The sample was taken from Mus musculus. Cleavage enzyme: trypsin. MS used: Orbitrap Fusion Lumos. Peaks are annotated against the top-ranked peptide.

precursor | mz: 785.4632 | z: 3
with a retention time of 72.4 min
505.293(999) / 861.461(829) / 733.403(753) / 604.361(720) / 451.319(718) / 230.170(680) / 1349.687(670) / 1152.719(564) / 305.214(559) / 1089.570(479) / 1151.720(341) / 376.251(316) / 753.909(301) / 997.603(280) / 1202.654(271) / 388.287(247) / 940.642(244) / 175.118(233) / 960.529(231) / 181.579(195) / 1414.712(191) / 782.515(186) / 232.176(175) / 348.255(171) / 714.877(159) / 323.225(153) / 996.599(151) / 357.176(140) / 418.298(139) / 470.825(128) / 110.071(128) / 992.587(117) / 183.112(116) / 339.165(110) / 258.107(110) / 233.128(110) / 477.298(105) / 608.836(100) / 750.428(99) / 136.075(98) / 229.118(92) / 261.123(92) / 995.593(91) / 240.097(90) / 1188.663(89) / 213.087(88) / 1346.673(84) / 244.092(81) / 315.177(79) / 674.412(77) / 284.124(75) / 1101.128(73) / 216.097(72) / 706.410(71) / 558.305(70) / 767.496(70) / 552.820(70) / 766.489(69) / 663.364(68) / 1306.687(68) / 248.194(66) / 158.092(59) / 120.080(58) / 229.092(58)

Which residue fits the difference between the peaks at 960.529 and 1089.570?
The peaks are 129.041 apart, matching glutamate (E) with residue mass 129.043.

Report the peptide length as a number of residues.
Its length is 13 residues.

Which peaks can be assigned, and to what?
{"y1": 451.319, "y3": 940.642, "y3²⁺": 470.825, "y5": 1152.719, "b1": 376.251, "b2": 505.293, "b3": 604.361, "b4": 733.403, "b5": 861.461, "b6": 960.529, "b7": 1089.570, "b8": 1202.654, "a1": 348.255, "a2": 477.298, "int. PD": 213.087, "int. EV": 229.118, "int. EQ-H2O": 240.097, "int. EQ": 258.107, "int. VEQ-H2O": 339.165, "int. VEQ": 357.176, "whole tag": 305.214}

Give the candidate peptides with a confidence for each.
{"(tmtpro)-AEVEQVELPDGK(tmtpro)K(tmtpro)": "firm, 99%"}

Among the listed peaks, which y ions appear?
y1, y3 and y5.

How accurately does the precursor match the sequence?
The calculated m/z is 785.4631, so the error is +0.1 ppm.